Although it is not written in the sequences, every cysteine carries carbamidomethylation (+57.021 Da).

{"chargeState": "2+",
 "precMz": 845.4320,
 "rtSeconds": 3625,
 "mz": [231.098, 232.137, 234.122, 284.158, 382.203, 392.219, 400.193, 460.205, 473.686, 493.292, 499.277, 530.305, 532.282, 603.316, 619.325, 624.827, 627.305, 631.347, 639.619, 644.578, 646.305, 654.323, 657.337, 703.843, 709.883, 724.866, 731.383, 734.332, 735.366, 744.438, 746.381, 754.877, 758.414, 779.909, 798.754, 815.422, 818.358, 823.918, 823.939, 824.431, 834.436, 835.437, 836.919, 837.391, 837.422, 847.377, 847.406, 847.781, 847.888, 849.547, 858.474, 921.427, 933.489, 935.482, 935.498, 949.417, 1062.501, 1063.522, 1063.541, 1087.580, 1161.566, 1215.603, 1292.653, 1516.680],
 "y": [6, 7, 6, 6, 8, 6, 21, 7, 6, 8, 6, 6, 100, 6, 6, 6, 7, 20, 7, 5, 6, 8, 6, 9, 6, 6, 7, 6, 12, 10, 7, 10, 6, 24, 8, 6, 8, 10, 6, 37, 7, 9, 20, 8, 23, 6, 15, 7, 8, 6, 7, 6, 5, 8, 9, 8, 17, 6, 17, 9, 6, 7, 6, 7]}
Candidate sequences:
1) MPK[Carbamyl]VQQTVQDLFGR (confidence 90%)
Modified residues: carbamylation on K3
Formula: C73H120N22O22S
Calculated mass: 1688.8668 Da
Bonds covered: 8 of 13
Order not fixed by the main ion series: V4-Q5, Q9-F12, G13-R14
Annotation: 232.137 y(2) | 735.366 y(6) | 834.436 y(7) | 935.498 y(8) | 1063.541 y(9) | 532.282 y(9)(2+) | 731.383 y(12)(2+) | 779.909 y(13)(2+) | 400.193 b(3) | 836.919 precursor-NH3(2+) | 837.422 precursor-NH3(2+)+i

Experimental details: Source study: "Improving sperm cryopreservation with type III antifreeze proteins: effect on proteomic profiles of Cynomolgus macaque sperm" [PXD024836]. The sample was digested using trypsin. Instrument used: timsTOF Pro.